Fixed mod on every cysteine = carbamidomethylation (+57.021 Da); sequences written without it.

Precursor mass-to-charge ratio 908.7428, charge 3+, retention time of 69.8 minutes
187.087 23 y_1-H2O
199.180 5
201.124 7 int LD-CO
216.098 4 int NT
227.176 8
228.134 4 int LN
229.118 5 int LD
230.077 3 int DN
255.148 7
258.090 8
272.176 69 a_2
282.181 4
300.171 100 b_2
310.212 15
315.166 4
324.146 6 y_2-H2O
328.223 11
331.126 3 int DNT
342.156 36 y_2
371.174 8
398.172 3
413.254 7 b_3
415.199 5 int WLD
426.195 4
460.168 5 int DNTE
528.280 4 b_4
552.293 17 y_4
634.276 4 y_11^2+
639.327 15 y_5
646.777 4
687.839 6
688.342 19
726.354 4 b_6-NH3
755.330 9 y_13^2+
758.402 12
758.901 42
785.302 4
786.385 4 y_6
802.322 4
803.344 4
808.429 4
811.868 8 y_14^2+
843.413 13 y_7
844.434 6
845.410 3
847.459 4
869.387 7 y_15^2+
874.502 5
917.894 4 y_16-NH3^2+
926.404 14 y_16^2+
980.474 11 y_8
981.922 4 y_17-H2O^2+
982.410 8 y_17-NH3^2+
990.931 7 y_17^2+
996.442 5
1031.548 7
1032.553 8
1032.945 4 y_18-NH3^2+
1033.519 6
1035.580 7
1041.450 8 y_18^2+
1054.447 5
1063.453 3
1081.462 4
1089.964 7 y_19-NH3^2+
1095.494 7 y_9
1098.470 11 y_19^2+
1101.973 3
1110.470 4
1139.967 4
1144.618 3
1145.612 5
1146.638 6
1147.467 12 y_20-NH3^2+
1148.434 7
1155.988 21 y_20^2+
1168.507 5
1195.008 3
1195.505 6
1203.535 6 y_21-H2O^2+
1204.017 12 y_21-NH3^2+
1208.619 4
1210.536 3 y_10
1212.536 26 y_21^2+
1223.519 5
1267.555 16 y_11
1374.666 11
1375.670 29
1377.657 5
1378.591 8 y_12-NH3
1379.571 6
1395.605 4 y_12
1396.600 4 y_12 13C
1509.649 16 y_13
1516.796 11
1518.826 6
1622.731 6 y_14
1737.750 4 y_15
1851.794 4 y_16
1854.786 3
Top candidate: LWLDNTENDLNQGDDHGFSPLHW via the M+1 peak (prob. 90%)
Mods: none | Chemical formula: C121H167N33O40 | Calculated mass: 2722.2048 Da | Explained intensity: 62% | Backbone bonds with an ion: 19 of 22 | Protein: Scaffold protein ILK (ILK, Q13418) | Protein positions: 18-40 | Species: Homo sapiens | Observed mass: 2723.207 Da (M+1 peak)

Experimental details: organism=Homo sapiens. Sample conditions: strain: HCA2-hTert; material: primary fibroblasts; genotype: ATG5 knockout; treatment: heavy SILAC labeling (13C6 Arg, 13C6 Lys); time: 4 days of labeling; medium: SILAC MEM with 15% dialyzed FBS; setting: confluent quiescent culture; fraction: 5. Acquired with HCD fragmentation.